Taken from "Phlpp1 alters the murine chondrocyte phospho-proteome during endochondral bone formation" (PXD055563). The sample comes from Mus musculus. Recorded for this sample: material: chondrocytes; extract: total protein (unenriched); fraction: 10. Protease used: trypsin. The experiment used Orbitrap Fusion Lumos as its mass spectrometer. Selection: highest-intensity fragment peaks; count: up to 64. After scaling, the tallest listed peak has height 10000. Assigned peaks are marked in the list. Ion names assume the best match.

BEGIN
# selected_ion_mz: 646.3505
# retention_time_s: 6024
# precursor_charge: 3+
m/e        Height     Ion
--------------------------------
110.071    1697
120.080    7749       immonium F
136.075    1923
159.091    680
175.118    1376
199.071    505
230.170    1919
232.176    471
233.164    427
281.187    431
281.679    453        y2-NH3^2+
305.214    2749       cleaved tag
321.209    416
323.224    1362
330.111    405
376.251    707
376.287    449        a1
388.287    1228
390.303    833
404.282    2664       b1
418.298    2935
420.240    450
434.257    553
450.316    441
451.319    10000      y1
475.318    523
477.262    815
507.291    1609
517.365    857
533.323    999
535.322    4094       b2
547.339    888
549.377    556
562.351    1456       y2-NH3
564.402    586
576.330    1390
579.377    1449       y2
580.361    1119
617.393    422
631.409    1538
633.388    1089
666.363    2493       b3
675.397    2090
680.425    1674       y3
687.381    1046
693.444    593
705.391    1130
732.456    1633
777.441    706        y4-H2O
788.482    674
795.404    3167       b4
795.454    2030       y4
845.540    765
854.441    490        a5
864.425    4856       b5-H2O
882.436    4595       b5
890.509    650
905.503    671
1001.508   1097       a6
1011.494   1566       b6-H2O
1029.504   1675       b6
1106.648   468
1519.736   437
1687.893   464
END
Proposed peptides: {"(tmtpro)-VMMESFIDTQK(tmtpro)": 0.99}
PTMs: a TMTpro tag on the N-terminus and a TMTpro tag on K11 | Theoretical neutral mass: 1936.0295 Da | Mass error: +0.1 ppm